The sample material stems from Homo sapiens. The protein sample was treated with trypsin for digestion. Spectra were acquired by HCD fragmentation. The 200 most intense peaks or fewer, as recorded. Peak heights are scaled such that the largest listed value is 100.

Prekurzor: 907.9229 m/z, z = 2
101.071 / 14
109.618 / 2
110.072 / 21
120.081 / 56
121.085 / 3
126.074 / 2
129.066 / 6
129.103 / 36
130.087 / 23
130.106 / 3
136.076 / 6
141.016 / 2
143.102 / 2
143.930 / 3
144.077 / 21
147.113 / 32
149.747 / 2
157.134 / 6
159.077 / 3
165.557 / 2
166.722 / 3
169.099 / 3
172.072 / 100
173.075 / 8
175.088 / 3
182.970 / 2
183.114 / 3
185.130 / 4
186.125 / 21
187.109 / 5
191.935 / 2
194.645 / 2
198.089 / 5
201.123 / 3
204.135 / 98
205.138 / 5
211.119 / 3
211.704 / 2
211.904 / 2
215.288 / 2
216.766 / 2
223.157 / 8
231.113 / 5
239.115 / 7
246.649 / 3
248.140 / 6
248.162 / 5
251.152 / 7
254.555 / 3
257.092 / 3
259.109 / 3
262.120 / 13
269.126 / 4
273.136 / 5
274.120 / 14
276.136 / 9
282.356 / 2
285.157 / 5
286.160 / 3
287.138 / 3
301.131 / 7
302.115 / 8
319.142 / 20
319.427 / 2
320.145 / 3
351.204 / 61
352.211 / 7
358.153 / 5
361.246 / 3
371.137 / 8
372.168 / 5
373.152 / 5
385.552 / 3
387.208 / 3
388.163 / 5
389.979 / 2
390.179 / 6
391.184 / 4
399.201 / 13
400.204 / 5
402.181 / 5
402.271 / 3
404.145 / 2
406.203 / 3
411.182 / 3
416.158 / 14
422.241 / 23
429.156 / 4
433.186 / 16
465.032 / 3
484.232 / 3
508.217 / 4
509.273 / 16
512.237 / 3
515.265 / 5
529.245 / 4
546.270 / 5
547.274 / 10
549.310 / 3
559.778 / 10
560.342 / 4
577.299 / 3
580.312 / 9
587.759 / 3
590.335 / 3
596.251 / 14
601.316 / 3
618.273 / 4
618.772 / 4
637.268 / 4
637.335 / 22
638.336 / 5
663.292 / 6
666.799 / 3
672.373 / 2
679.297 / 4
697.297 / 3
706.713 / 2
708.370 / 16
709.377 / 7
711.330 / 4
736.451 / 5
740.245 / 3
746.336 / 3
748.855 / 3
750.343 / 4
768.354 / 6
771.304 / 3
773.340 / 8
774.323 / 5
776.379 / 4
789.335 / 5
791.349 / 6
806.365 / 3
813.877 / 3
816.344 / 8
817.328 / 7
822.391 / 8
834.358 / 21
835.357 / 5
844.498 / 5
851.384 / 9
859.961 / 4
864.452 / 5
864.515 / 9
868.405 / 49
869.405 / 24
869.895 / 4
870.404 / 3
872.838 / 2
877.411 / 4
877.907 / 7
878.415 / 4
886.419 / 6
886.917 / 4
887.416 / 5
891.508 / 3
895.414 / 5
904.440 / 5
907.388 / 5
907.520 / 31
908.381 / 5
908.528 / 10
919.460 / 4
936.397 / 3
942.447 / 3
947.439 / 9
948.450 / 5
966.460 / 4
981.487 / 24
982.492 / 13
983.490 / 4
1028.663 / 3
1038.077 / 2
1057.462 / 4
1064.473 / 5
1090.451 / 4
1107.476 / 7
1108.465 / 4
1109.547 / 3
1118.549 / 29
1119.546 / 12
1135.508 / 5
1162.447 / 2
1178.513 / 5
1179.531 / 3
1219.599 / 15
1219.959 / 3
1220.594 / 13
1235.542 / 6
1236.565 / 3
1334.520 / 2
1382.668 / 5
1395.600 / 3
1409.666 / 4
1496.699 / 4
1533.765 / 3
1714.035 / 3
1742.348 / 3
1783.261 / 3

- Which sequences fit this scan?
  - [Carbamyl]-QFNYTHIC[Carbamidomethyl]AGASAFGK, 99%

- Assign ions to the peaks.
  101.071 imm(Q); 110.072 imm(H); 120.081 imm(F); 121.085 imm(F) 13C; 129.066 int. AG; 129.103 y_1-H2O; 130.087 y_1-NH3; 130.106 y_1-H2O 13C; 136.076 imm(Y); 144.077 a_1; 147.113 y_1; 159.077 int. AS; 172.072 b_1; 173.075 b_1 13C; 186.125 y_2-H2O; 187.109 y_2-NH3; 204.135 y_2; 205.138 y_2 13C; 211.119 int. TH-CO; 223.157 int. HI-CO; 239.115 int. TH; 251.152 int. HI; 262.120 int. FN; 276.136 int. AFG; 287.138 int. AGAS; 301.131 b_2-H2O; 302.115 b_2-NH3; 319.142 b_2; 320.145 b_2 13C; 351.204 y_3; 352.211 y_3 13C; 402.181 int. YTH; 411.182 int. HIC[Carbamidomethyl]; 416.158 b_3-NH3; 422.241 y_4; 433.186 b_3; 509.273 y_5; 515.265 int. YTHI; 559.778 y_11(2+); 580.312 y_6; 596.251 b_4; 618.273 b_10(2+); 618.772 b_10(2+) 13C; 637.335 y_7; 638.336 y_7 13C; 697.297 b_5; 708.370 y_8; 709.377 y_8 13C; 748.855 y_14(2+); 806.365 b_14(2+); 813.877 y_15-NH3(2+); 816.344 b_6-H2O; 817.328 b_6-NH3; 822.391 y_15(2+); 834.358 b_6; 835.357 b_6 13C; 851.384 y_9-NH3; 868.405 y_9; 869.405 y_9 13C; 870.404 y_9 13C2; 947.439 b_7; 948.450 b_7 13C; 981.487 y_10; 982.492 y_10 13C; 983.490 y_10 13C2; 1090.451 b_8-NH3; 1107.476 b_8; 1118.549 y_11; 1119.546 y_11 13C; 1178.513 b_9; 1219.599 y_12; 1220.594 y_12 13C; 1235.542 b_10; 1382.668 y_13; 1496.699 y_14

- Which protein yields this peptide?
  Electron transfer flavoprotein subunit alpha, mitochondrial (ETFA, P13804), residues 102 to 117.